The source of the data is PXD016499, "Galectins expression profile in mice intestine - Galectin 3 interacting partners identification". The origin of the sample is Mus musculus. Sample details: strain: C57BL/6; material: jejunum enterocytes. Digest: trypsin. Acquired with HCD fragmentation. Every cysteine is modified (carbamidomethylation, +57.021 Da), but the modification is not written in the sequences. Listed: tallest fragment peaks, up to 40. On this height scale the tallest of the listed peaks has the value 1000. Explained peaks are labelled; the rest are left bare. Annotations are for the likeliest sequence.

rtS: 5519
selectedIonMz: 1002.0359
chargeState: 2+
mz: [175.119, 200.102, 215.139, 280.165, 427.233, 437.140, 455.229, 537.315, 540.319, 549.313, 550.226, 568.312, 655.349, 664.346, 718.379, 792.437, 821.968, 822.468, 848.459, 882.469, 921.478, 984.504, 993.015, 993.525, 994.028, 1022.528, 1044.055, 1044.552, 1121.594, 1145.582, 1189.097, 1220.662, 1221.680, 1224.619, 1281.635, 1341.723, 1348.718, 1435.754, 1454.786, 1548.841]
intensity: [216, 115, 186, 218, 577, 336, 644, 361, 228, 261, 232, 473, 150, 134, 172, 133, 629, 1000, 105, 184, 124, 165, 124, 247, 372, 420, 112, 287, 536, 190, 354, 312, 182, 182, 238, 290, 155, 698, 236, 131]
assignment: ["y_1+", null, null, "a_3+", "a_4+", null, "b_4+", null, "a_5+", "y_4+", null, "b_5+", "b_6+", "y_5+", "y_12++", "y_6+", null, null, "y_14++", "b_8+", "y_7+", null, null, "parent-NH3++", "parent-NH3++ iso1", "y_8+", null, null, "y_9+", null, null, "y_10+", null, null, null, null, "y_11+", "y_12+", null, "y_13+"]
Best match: (pyro)-QPVFISQVVTEKDFLNR
Estimated confidence: 99%
Could also be: none found
Mass error: +2.4 ppm
From protein: Protein transport protein Sec31A (Sec31a, Q3UPL0)
Protein's organism: Mus musculus
Observed mass: 2002.057 Da
Stretches of unproven order: Q1-V3, F14-N16